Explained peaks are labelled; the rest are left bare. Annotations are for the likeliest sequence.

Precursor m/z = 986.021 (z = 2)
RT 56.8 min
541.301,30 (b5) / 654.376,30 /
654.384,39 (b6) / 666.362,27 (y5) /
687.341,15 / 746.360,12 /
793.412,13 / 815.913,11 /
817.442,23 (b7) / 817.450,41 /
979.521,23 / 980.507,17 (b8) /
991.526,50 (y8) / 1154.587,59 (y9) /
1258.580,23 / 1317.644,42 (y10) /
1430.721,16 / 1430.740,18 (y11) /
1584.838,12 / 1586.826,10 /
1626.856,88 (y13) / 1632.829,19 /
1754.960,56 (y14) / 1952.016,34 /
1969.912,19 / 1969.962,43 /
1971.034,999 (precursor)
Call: TDKPVLYYPLDSWFVK 90%
Mods: none; Formula: C97H139N19O25; Share of listed intensity explained: 82%; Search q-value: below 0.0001; Protein: Isoleucine--tRNA ligase (ileS, A0A3M7TE46); Location: 458-473; Protein's organism: Chryseobacterium nematophagum; Residues whose order the peaks leave open: T1-D2, P4-V5, P9-D11, S12-K16

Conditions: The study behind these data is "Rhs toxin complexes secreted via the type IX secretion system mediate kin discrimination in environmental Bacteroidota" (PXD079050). Sample origin: Chryseobacterium nematophagum. Recorded for this sample: material: culture supernatant (secreted proteins); time: overnight culture; extract: TCA precipitation. Digested with trypsin. Mass spectrometer used: timsTOF HT.